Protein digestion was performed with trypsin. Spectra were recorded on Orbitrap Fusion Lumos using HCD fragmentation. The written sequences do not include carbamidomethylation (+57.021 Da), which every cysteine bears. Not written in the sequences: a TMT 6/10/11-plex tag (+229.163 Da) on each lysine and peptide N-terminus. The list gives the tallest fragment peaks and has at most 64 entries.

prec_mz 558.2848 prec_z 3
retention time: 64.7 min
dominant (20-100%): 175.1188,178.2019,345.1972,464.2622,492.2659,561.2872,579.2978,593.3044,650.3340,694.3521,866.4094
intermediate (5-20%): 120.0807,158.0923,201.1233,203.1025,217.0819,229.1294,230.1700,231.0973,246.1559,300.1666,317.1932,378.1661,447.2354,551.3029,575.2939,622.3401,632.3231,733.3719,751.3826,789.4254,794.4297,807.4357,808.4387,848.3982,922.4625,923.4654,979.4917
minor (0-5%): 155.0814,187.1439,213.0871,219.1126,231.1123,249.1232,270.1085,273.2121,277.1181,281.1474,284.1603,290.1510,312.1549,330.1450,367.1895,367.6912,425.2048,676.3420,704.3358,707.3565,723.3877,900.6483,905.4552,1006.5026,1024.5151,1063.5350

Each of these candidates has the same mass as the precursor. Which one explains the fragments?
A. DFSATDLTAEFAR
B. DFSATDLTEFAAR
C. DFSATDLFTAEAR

The answer is B. Matched b and y ion counts: 13 for A, 15 for B and 12 for C.

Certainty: 0.99
Explained peaks: {"120.0807": "imm. F", "158.0923": "y1-NH3", "175.1188": "y1", "203.1025": "int. TE-CO", "213.0871": "int. TE-H2O", "217.0819": "int. TD", "219.1126": "int. FA", "229.1294": "y2-NH3", "230.1700": "tag ion", "231.0973": "int. TE", "246.1559": "y2", "249.1232": "int. EF-CO", "277.1181": "int. EF", "290.1510": "int. FAA", "300.1666": "y3-NH3", "317.1932": "y3", "345.1972": "b1", "378.1661": "int. TEF", "447.2354": "y4-NH3", "464.2622": "y4", "492.2659": "b2", "551.3029": "a3", "561.2872": "b3-H2O", "575.2939": "y5-H2O", "579.2978": "b3", "593.3044": "y5", "622.3401": "a4", "632.3231": "b4-H2O", "650.3340": "b4", "676.3420": "y6-H2O", "694.3521": "y6", "723.3877": "a5", "733.3719": "b5-H2O", "751.3826": "b5", "789.4254": "y7-H2O", "807.4357": "y7", "848.3982": "b6-H2O", "866.4094": "b6", "922.4625": "y8", "979.4917": "b7"}